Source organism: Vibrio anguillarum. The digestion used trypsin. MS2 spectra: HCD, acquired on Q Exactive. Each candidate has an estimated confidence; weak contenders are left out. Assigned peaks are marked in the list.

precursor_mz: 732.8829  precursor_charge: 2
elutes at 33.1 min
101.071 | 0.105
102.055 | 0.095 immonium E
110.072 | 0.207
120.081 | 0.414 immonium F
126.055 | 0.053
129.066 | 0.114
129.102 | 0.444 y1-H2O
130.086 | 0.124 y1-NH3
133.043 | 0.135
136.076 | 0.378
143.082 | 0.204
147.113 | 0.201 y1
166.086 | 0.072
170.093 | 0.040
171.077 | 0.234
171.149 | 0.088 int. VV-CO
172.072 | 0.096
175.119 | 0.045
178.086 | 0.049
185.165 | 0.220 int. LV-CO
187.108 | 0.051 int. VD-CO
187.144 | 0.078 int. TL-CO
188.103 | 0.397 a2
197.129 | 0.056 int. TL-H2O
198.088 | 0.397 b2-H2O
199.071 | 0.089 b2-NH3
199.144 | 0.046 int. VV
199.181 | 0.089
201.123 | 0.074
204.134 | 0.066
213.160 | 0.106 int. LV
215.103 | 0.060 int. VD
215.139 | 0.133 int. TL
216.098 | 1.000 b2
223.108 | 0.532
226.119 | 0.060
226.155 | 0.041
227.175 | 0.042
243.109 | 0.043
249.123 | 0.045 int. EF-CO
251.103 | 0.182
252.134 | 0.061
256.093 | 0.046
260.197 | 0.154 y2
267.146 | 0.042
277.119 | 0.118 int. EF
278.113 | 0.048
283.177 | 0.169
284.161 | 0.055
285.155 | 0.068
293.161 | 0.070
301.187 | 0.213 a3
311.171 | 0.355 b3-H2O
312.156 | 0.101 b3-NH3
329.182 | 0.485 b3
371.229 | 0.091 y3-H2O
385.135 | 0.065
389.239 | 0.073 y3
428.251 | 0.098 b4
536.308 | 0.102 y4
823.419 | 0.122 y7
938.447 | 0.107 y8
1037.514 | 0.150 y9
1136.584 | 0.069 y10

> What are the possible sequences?
1. NTLVVDGTEFELK (99%)

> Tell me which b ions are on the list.
b2, b3 and b4.

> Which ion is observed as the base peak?
It is b2 at m/z 216.098: the first 2 residues (NT), charge 1+.

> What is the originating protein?
Carbonic anhydrase (EAY46_13350, A0ABR9Z6H2), residues 89 to 101 (shared; other genes: 4).